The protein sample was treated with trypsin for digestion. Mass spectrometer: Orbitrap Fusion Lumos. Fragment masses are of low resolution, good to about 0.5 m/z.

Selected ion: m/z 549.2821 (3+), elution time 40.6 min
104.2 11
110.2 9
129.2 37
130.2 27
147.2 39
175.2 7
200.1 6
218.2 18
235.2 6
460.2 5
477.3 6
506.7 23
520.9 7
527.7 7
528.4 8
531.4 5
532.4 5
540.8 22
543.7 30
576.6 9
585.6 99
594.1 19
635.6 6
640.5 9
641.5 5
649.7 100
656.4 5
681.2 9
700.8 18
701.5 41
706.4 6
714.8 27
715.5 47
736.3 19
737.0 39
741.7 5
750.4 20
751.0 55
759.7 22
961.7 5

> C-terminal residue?
Lysine, symbol K.

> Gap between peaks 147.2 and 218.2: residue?
Gap of 71.0 observed, consistent with residue mass 71.0 for alanine (A).

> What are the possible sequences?
ERLEQLREDQMAK (confidence 0.98)

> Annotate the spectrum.
104.2,M immonium
129.2,y1-H2O
147.2,y1
175.2,y3++
218.2,y2
460.2,y4-NH3
477.3,y4
506.7,y12+++
528.4,b4
543.7,precursor-H2O+++
576.6,b9-H2O++
585.6,b9++
640.5,b10-H2O++
649.7,b10++
656.4,b5
681.2,y11++
714.8,b11++
750.4,b12++

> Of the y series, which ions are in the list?
y1, y2, y3, y4, y11 and y12.